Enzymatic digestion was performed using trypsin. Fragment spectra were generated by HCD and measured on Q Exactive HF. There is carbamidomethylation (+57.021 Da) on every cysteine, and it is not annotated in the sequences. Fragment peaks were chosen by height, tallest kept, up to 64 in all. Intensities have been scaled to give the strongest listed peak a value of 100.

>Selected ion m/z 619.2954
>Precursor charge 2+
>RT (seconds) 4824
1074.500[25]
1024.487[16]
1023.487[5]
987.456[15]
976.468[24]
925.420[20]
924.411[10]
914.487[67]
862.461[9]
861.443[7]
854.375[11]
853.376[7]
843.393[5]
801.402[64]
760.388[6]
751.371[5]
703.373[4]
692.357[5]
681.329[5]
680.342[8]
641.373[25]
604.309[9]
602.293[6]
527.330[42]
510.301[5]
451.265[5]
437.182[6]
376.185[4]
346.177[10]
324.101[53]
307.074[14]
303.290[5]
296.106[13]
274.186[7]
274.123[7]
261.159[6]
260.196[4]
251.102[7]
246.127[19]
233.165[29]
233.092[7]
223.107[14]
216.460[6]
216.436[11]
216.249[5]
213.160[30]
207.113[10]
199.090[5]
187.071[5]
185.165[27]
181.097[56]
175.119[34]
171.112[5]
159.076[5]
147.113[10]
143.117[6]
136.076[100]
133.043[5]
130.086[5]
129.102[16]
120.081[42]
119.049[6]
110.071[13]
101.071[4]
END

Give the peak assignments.
175.119 is y1 +R | 274.186 is y2 +V | 527.330 is y5 +PGV | 641.373 is y6 +N | 801.402 is y7 +C | 914.487 is y8 +I | 324.101 is b2 +YC | 437.182 is b3 +I | 510.301 is y5-NH3 | 296.106 is a2 | 246.127 is int. CI-CO | 274.123 is int. CI | 133.043 is imm. C(cam) | 136.076 is imm. Y

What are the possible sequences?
{"YCICNPGVVR": "almost certain, 99%"}

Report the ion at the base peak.
The ion observed at m/z 136.076 is imm. Y. It represents the immonium ion of tyrosine.

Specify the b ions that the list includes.
b2 and b3.